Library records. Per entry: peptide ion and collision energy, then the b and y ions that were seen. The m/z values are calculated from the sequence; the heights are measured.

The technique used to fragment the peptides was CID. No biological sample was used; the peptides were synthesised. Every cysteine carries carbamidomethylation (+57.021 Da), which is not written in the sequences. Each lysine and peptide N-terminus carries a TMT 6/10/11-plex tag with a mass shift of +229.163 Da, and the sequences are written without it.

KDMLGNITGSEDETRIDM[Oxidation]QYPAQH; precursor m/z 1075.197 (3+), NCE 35
```text
351.73 , 10 (b2(2+))
452.23 , 120 (y4)
473.79 , 10 (b4(2+))
559.33 , 30 (b6(2+))
559.75 , 30 (y9(2+))
587.43 , 50 (b1)
615.29 , 60 (y5)
666.39 , 50 (b8(2+))
688.32 , 20 (y11(2+))
702.46 , 80 (b2)
738.42 , 20 (b10(2+))
743.35 , 10 (y6)
752.85 , 40 (y12(2+))
802.94 , 30 (b11(2+))
810.36 , 20 (y13(2+))
833.50 , 30 (b3)
860.45 , 90 (b12(2+))
874.88 , 20 (y14(2+))
890.38 , 80 (y7)
918.40 , 30 (y15(2+))
924.97 , 150 (b13(2+))
946.58 , 50 (b4)
946.91 , 60 (y16(2+))
975.50 , 70 (b14(2+))
997.43 , 130 (y17(2+))
1003.60 , 30 (b5)
1005.41 , 50 (y8)
1053.97 , 999 (y18(2+))
1110.09 , 60 (b16(2+))
1117.64 , 30 (b6)
1118.49 , 30 (y9)
1167.60 , 280 (b17(2+))
1196.05 , 20 (y21(2+))
1230.73 , 30 (b7)
1241.12 , 50 (b18(2+))
1261.57 , 50 (y22(2+))
1274.59 , 30 (y10)
1305.15 , 90 (b19(2+))
1319.08 , 30 (y23(2+))
1331.78 , 20 (b8)
1375.64 , 10 (y11)
1386.68 , 649 (b20(2+))
1388.80 , 40 (b9)
1435.21 , 20 (b21(2+))
1470.73 , 150 (b22(2+))
1504.68 , 20 (y12)
1534.76 , 390 (b23(2+))
1604.87 , 20 (b11)
1719.90 , 60 (b12)
1848.94 , 10 (b13)
1892.81 , 10 (y16)
1993.86 , 30 (y17)
```

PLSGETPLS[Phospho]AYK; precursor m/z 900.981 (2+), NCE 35
```text
376.28 , 430 (y1)
440.31 , 120 (b2)
494.26 , 10 (y6(2+))
527.34 , 160 (b3)
539.34 , 110 (y2)
544.78 , 40 (y7(2+))
584.36 , 80 (b4)
609.30 , 30 (y8(2+))
610.38 , 410 (y3)
637.82 , 30 (y9(2+))
713.40 , 999 (b5)
737.87 , 50 (y11(2+))
777.37 , 110 (y4)
814.45 , 659 (b6)
890.46 , 80 (y5)
911.50 , 10 (b7)
987.51 , 180 (y6)
1024.59 , 100 (b8)
1088.56 , 90 (y7)
1191.59 , 10 (b9)
1217.60 , 10 (y8)
1262.62 , 20 (b10)
1274.62 , 60 (y9)
1361.66 , 40 (y10)
1425.69 , 130 (b11)
1474.74 , 50 (y11)
```

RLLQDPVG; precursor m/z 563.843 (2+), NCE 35
```text
272.16 , 20 (y3)
428.27 , 999 (b5(2+))
476.79 , 20 (b6(2+))
515.25 , 10 (y5)
526.33 , 60 (b7(2+))
855.52 , 60 (b5)
```

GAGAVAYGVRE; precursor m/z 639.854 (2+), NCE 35
```text
287.19 , 280 (b1)
304.16 , 40 (y2)
358.23 , 100 (b2)
403.23 , 10 (y3)
415.25 , 90 (b3)
460.25 , 100 (y4)
461.24 , 10 (y9(2+))
486.29 , 260 (b4)
566.33 , 999 (b10(2+))
585.36 , 460 (b5)
623.31 , 140 (y5)
656.39 , 559 (b6)
694.35 , 190 (y6)
793.42 , 170 (y7)
819.46 , 320 (b7)
864.46 , 90 (y8)
876.48 , 360 (b8)
921.48 , 210 (y9)
975.55 , 210 (b9)
992.52 , 190 (y10)
```

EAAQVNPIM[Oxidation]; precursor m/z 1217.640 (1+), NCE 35
```text
359.21 , 20 (b1)
376.19 , 10 (y3)
430.25 , 50 (b2)
490.23 , 20 (y4)
501.29 , 100 (b3)
629.35 , 350 (b4)
728.41 , 509 (b5)
788.40 , 10 (y7)
842.46 , 999 (b6)
859.43 , 20 (y8)
939.51 , 110 (b7)
1052.59 , 539 (b8)
```

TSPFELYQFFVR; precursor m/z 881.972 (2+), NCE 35
```text
274.19 , 20 (y2)
331.22 , 210 (b1)
418.25 , 350 (b2)
421.26 , 60 (y3)
551.29 , 40 (y8(2+))
568.32 , 120 (y4)
662.37 , 160 (b4)
673.35 , 20 (y10(2+))
696.38 , 140 (y5)
716.87 , 40 (y11(2+))
791.41 , 729 (b5)
859.45 , 569 (y6)
904.50 , 519 (b6)
972.53 , 539 (y7)
1067.56 , 240 (b7)
1101.57 , 150 (y8)
1195.62 , 290 (b8)
1248.64 , 70 (y9)
1342.69 , 160 (b9)
1345.69 , 999 (y10)
1432.73 , 599 (y11)
1489.76 , 160 (b10)
1588.82 , 210 (b11)
```

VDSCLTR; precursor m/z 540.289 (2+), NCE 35
```text
175.12 , 130 (y1)
276.17 , 60 (y2)
329.24 , 90 (b1)
376.17 , 240 (y6(2+))
389.25 , 80 (y3)
444.27 , 879 (b2)
549.28 , 30 (y4)
636.31 , 999 (y5)
691.33 , 290 (b4)
751.34 , 210 (y6)
804.41 , 280 (b5)
905.46 , 250 (b6)
```

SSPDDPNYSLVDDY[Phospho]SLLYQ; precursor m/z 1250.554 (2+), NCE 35
```text
404.23 , 40 (b2)
423.22 , 70 (y3)
536.31 , 30 (y4)
616.31 , 80 (b4)
623.34 , 70 (y5)
731.34 , 340 (b5)
866.37 , 20 (y6)
942.44 , 50 (b7)
981.40 , 60 (y7)
1096.42 , 999 (y8)
1105.50 , 20 (b8)
1192.53 , 270 (b9)
1195.49 , 20 (y9)
1769.77 , 70 (y14)
1877.77 , 140 (b14)
1884.79 , 20 (y15)
1964.80 , 30 (b15)
```

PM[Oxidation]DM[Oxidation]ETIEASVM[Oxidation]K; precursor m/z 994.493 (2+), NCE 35
```text
376.28 , 170 (y1)
474.26 , 60 (b2)
523.31 , 210 (y2)
589.29 , 999 (b3)
622.38 , 110 (y3)
626.84 , 10 (y9(2+))
700.35 , 10 (y10(2+))
709.41 , 170 (y4)
736.32 , 40 (b4)
780.45 , 390 (y5)
831.39 , 20 (y12(2+))
865.36 , 200 (b5)
909.49 , 310 (y6)
966.41 , 250 (b6)
1022.58 , 90 (y7)
1079.49 , 150 (b7)
1123.62 , 160 (y8)
1208.54 , 220 (b8)
1252.67 , 60 (y9)
1279.57 , 140 (b9)
1366.61 , 80 (b10)
1399.70 , 729 (y10)
1465.68 , 70 (b11)
1514.73 , 40 (y11)
1612.71 , 70 (b12)
```

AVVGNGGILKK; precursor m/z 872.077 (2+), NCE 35
```text
301.21 , 410 (b1)
376.28 , 130 (y1)
400.28 , 999 (b2)
499.34 , 100 (b3)
508.87 , 10 (y5(2+))
537.38 , 20 (y6(2+))
556.37 , 30 (b4)
622.91 , 50 (y8(2+))
670.41 , 90 (b5)
672.44 , 80 (y9(2+))
684.44 , 140 (b10(2+))
721.98 , 110 (y10(2+))
727.43 , 30 (b6)
733.53 , 110 (y2)
784.45 , 150 (b7)
846.62 , 120 (y3)
897.54 , 70 (b8)
959.70 , 30 (y4)
1010.62 , 70 (b9)
1016.72 , 50 (y5)
1073.74 , 100 (y6)
1187.79 , 50 (y7)
1244.81 , 240 (y8)
1343.88 , 120 (y9)
1367.88 , 100 (b10)
1442.95 , 60 (y10)
```

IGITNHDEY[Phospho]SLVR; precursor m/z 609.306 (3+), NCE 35
```text
175.12 , 60 (y1)
274.19 , 80 (y2)
343.25 , 110 (b1)
359.17 , 20 (y5(2+))
387.27 , 60 (y3)
400.28 , 120 (b2)
423.69 , 50 (y6(2+))
433.26 , 340 (b6(2+))
474.30 , 180 (y4)
481.20 , 130 (y7(2+))
490.77 , 779 (b7(2+))
513.36 , 280 (b3)
549.73 , 789 (y8(2+))
555.29 , 360 (b8(2+))
614.41 , 120 (b4)
657.28 , 70 (y10(2+))
676.81 , 260 (b9(2+))
713.82 , 40 (y11(2+))
717.33 , 380 (y5)
720.32 , 260 (b10(2+))
728.45 , 999 (b5)
742.33 , 90 (y12(2+))
776.87 , 80 (b11(2+))
826.40 , 430 (b12(2+))
846.38 , 549 (y6)
865.51 , 40 (b6)
961.40 , 859 (y7)
980.54 , 20 (b7)
1098.46 , 50 (y8)
```

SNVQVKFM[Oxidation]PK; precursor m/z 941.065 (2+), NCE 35
```text
317.20 , 40 (b1)
376.28 , 100 (y1)
431.25 , 140 (b2)
473.33 , 999 (y2)
530.31 , 230 (b3)
557.85 , 120 (b6(2+))
562.85 , 30 (y5(2+))
612.38 , 50 (y6(2+))
620.36 , 100 (y3)
631.39 , 130 (b7(2+))
658.37 , 450 (b4)
676.41 , 40 (y7(2+))
704.90 , 220 (b8(2+))
725.95 , 30 (y8(2+))
753.43 , 50 (b9(2+))
757.44 , 390 (b5)
767.43 , 160 (y4)
782.97 , 140 (y9(2+))
1114.70 , 380 (b6)
1124.69 , 220 (y5)
1223.76 , 120 (y6)
1261.77 , 460 (b7)
1351.82 , 110 (y7)
1408.80 , 400 (b8)
1450.89 , 20 (y8)
1564.93 , 20 (y9)
```

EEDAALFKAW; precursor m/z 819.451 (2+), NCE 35
```text
359.21 , 70 (b1)
488.26 , 120 (b2)
575.83 , 20 (y8(2+))
603.28 , 789 (b3)
633.39 , 160 (y3)
674.32 , 160 (b4)
681.89 , 999 (b8(2+))
717.41 , 609 (b9(2+))
745.36 , 240 (b5)
780.46 , 230 (y4)
858.44 , 230 (b6)
893.54 , 150 (y5)
964.58 , 130 (y6)
1005.51 , 140 (b7)
1035.62 , 679 (y7)
1150.65 , 130 (y8)
1279.69 , 100 (y9)
```

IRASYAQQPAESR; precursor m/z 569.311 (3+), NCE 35
```text
175.12 , 20 (y1)
250.18 , 10 (b2(2+))
262.15 , 360 (y2)
280.15 , 40 (y5(2+))
329.22 , 20 (b4(2+))
391.19 , 20 (y3)
410.75 , 20 (b5(2+))
443.72 , 10 (y8(2+))
446.27 , 60 (b6(2+))
462.23 , 30 (y4)
499.36 , 30 (b2)
510.30 , 240 (b7(2+))
525.25 , 20 (y9(2+))
559.28 , 290 (y5)
574.32 , 160 (b8(2+))
622.85 , 50 (b9(2+))
658.37 , 220 (b10(2+))
687.34 , 60 (y6)
722.89 , 999 (b11(2+))
766.41 , 90 (b12(2+))
815.40 , 30 (y7)
820.49 , 10 (b5)
886.44 , 10 (y8)
891.52 , 30 (b6)
1019.58 , 60 (b7)
1147.64 , 60 (b8)
```